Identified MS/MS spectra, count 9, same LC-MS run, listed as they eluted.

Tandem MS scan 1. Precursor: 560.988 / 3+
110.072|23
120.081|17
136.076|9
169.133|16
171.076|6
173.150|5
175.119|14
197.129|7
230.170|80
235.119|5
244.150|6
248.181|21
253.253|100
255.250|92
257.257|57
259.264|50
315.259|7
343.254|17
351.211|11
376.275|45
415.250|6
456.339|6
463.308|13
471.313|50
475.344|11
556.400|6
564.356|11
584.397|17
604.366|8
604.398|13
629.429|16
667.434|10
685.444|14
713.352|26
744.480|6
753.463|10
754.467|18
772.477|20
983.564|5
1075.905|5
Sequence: [+229.1629]-LQLTSPVC[+45.9877]TSK[+229.1629]
Chance of being right: 90%
Annotation: {"y1+": 376.275, "y2+": 463.308, "y3+": 564.356, "y4+": 713.352, "b1+": 343.254, "b2+": 471.313, "b3+": 584.397, "b4+": 685.444, "b5+": 772.477, "b4-H2O+": 667.434, "b5-H2O+": 754.467, "a1+": 315.259, "a3+": 556.400, "a5+": 744.480, "tag ion": 230.170}

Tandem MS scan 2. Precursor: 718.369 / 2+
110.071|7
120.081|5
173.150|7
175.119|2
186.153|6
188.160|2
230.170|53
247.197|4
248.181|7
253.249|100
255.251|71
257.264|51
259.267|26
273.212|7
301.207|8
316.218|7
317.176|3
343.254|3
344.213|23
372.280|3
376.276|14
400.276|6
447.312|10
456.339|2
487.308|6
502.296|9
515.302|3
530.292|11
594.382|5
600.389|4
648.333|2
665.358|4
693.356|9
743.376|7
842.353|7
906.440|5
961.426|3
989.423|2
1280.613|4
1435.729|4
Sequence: [+229.1629]-NWYC[+45.9877]FAK[+229.1629]
Chance of being right: 90%
Annotation: {"y1+": 376.276, "y2+": 447.312, "y3+": 594.382, "y4+": 743.376, "y5+": 906.440, "b1+": 344.213, "b2+": 530.292, "b3+": 693.356, "b4+": 842.353, "b5+": 989.423, "a1+": 316.218, "a2+": 502.296, "a3+": 665.358, "a5+": 961.426, "parent+": 1435.729, "imm(F)": 120.081, "tag ion": 230.170}

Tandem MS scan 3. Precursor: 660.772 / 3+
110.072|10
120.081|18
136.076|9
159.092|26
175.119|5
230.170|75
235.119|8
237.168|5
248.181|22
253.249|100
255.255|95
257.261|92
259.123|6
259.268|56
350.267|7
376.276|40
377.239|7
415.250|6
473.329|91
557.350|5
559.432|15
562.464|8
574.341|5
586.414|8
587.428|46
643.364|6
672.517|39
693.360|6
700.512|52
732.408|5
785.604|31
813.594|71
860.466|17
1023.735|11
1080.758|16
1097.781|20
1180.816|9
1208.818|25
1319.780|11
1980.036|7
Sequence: (tmt)-K(tmt)IIPLGQWLPK(tmt)
Chance of being right: 99%
Calculated monoisotopic mass: 1979.2904 Da
Annotation: {"y1+": 376.276, "y2+": 473.329, "y2++": 237.168, "y3+": 586.414, "b1+": 587.428, "b2+": 700.512, "b3+": 813.594, "b5+": 1023.735, "b6+": 1080.758, "b7+": 1208.818, "a1+": 559.432, "a2+": 672.517, "a3+": 785.604, "a7+": 1180.816, "imm(W)": 159.092, "tag ion": 230.170}

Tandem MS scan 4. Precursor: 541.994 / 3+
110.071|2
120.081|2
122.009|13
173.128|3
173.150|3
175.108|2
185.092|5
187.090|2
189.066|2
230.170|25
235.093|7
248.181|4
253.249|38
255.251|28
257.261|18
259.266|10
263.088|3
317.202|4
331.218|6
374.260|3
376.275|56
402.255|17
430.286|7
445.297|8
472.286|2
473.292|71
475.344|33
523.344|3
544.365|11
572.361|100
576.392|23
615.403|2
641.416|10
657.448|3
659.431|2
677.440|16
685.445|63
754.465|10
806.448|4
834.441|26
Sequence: [+229.1629]-TAAVLC[+45.9877]LTTVK[+229.1629]
Chance of being right: 90%
Annotation: {"y1+": 376.275, "y2+": 475.344, "y3+": 576.392, "y4+": 677.440, "b1+": 331.218, "b2+": 402.255, "b3+": 473.292, "b4+": 572.361, "b5+": 685.445, "b6+": 834.441, "y4-H2O+": 659.431, "a2+": 374.260, "a3+": 445.297, "a4+": 544.365, "a5+": 657.448, "a6+": 806.448, "int LC[+45.9877]-CO": 235.093, "int LC[+45.9877]": 263.088, "tag ion": 230.170}

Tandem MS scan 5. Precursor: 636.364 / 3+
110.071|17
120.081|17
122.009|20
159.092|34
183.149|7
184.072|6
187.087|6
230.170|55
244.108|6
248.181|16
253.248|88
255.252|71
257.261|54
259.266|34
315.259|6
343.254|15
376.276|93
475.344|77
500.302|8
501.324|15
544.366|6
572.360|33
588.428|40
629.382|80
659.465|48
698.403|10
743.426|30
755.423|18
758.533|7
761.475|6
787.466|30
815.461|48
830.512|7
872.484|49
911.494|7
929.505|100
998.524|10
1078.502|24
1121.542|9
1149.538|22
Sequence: [+229.1629]-LTGAGWGGC[+45.9877]AVALVK[+229.1629]
Chance of being right: 90%
Annotation: {"y1+": 376.276, "y2+": 475.344, "y3+": 588.428, "y4+": 659.465, "y5+": 758.533, "b1+": 343.254, "b3+": 501.324, "b4+": 572.360, "b5+": 629.382, "b6+": 815.461, "b7+": 872.484, "b8+": 929.505, "b9+": 1078.502, "b10+": 1149.538, "b8-H2O+": 911.494, "a1+": 315.259, "a4+": 544.366, "a6+": 787.466, "a10+": 1121.542, "int GW": 244.108, "imm(W)": 159.092, "tag ion": 230.170}

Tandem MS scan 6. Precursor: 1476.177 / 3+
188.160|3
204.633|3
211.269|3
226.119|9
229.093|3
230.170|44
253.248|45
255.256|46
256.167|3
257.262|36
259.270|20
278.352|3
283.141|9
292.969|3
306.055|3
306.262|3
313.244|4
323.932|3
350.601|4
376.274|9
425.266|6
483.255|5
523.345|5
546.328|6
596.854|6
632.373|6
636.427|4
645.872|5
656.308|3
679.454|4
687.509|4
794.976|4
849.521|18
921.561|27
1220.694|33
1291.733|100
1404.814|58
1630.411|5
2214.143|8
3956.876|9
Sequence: (tmt)-FK(tmt)DLEEAIALNNSVPQGLSSSIFTQK(tmt)PSTIFK(tmt)
Chance of being right: 90%
Calculated monoisotopic mass: 4425.4971 Da
Annotation: {"y1+": 376.274, "y2+": 523.345, "y3+": 636.427, "y6+": 921.561, "b3+": 849.521, "b3++": 425.266, "b5++": 546.328, "b6+": 1220.694, "b7+": 1291.733, "b8+": 1404.814, "b10++": 794.976, "int PQ": 226.119, "int NN": 229.093, "int AIA": 256.167, "int PQG": 283.141, "int PQGLS": 483.255, "tag ion": 230.170}

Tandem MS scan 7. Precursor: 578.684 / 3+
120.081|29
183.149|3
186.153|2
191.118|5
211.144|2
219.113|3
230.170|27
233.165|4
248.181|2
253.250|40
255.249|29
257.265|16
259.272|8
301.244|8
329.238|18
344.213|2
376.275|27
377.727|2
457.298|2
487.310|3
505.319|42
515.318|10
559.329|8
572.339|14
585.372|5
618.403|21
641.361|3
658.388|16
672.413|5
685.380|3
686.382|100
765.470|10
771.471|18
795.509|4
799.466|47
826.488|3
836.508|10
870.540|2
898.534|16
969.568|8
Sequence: (tmt)-VWGNLVAFLEK(tmt)
Chance of being right: 99%
Calculated monoisotopic mass: 1733.0282 Da
Annotation: {"y1+": 376.275, "y2+": 505.319, "y3+": 618.403, "y4+": 765.470, "y5+": 836.508, "b1+": 329.238, "b2+": 515.318, "b3+": 572.339, "b4+": 686.382, "b5+": 799.466, "b6+": 898.534, "b7+": 969.568, "y2-H2O+": 487.310, "a1+": 301.244, "a4+": 658.388, "a5+": 771.471, "a6+": 870.540, "int AF-CO": 191.118, "int AF": 219.113, "imm(F)": 120.081, "tag ion": 230.170}

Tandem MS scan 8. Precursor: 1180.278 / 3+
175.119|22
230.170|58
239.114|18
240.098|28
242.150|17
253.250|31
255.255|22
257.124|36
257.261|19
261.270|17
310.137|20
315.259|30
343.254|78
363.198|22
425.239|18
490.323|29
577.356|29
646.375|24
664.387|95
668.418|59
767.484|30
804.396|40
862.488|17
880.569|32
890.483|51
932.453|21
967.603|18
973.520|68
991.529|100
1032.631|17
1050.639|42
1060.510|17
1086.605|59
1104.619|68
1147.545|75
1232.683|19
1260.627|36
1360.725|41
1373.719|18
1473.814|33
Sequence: (tmt)-LFSSPETLQQLMSFQQALLSQQGQQQSTR
Chance of being right: 99%
Calculated monoisotopic mass: 3537.8089 Da
Annotation: {"y1+": 175.119, "y3+": 363.198, "y7+": 804.396, "y8+": 932.453, "y9+": 1060.510, "y10+": 1147.545, "y11+": 1260.627, "y12+": 1373.719, "b1+": 343.254, "b2+": 490.323, "b3+": 577.356, "b4+": 664.387, "b6+": 890.483, "b7+": 991.529, "b8+": 1104.619, "b9+": 1232.683, "b10+": 1360.725, "b11+": 1473.814, "b4-H2O+": 646.375, "b7-H2O+": 973.520, "b8-H2O+": 1086.605, "a1+": 315.259, "a6+": 862.488, "int LQ": 242.150, "int QQ": 257.124, "tag ion": 230.170}

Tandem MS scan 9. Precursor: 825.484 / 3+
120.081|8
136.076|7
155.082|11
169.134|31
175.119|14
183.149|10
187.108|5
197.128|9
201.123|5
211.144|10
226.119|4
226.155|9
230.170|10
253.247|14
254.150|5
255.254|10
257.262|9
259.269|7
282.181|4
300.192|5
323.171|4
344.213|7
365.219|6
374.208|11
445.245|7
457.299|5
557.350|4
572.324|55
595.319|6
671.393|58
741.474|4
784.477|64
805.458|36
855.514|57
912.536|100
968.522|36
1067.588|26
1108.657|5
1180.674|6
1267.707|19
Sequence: (tmt)-NIDVLAGPVVSLVYPLYASVR
Chance of being right: 99%
Calculated monoisotopic mass: 2473.4147 Da
Annotation: {"y1+": 175.119, "y5+": 595.319, "y7+": 805.458, "y8+": 968.522, "y9+": 1067.588, "y10+": 1180.674, "y11+": 1267.707, "b1+": 344.213, "b2+": 457.299, "b3+": 572.324, "b4+": 671.393, "b5+": 784.477, "b6+": 855.514, "b7+": 912.536, "b9+": 1108.657, "int GP": 155.082, "int PV-CO": 169.134, "int PL-CO": 183.149, "int VS": 187.108, "int PV": 197.128, "int SL": 201.123, "int PL": 211.144, "int AGP": 226.119, "int GPV": 254.150, "int VSL-H2O": 282.181, "int VSL": 300.192, "int YPL": 374.208, "int PLYA": 445.245, "imm(Y)": 136.076, "tag ion": 230.170}

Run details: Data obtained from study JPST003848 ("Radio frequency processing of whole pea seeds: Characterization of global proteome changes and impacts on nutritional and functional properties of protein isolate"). The biological material was derived from Lathyrus oleraceus subsp. oleraceus. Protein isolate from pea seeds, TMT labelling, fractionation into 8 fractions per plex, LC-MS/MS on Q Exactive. The protease used was trypsin. MS instrument: Q Exactive.